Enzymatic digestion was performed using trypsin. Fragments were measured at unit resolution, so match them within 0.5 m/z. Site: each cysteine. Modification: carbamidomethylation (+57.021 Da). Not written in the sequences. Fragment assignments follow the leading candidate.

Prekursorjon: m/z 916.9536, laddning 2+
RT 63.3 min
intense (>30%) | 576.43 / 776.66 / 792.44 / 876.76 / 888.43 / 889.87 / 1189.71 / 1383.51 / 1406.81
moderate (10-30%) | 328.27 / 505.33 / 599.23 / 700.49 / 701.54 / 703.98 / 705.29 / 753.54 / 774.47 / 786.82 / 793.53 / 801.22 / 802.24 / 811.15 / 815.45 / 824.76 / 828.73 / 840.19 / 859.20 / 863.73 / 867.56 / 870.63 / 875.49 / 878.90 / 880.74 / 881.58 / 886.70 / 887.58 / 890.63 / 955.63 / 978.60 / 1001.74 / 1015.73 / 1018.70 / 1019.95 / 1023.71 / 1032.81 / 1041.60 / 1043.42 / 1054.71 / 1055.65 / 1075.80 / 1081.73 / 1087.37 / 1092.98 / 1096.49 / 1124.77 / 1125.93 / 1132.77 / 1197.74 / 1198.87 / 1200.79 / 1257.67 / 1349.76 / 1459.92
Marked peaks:
mz,ion
505.33,y4
576.43,y5 +A
792.44,y7 +SE
1018.70,y9 +IL
1075.80,y10 +G
1132.77,y11 +G
1189.71,y12 +G
1349.76,y13 +C
1406.81,y14 +G
703.98,y14++
753.54,y15++ +V
811.15,y16++ +D
867.56,y17++ +L
328.27,b3 +VLD
701.54,b7
815.45,b9 +GG
1041.60,b11 +IL
1257.67,b13 +SE
1459.92,b15 +AM
774.47,y7-H2O
887.58,y8-H2O
1023.71,b11-H2O
793.53,y7 isotope
Proposed sequence: VLDVGCGGGILSEAMAQR
Probability: 99%
PTMs: only the fixed ones
Formula: C75H129N23O26S2
Calculated mass: 1831.8921 Da
Bonds covered: 13 of 17
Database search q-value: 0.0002
Observed mass: 1831.893 Da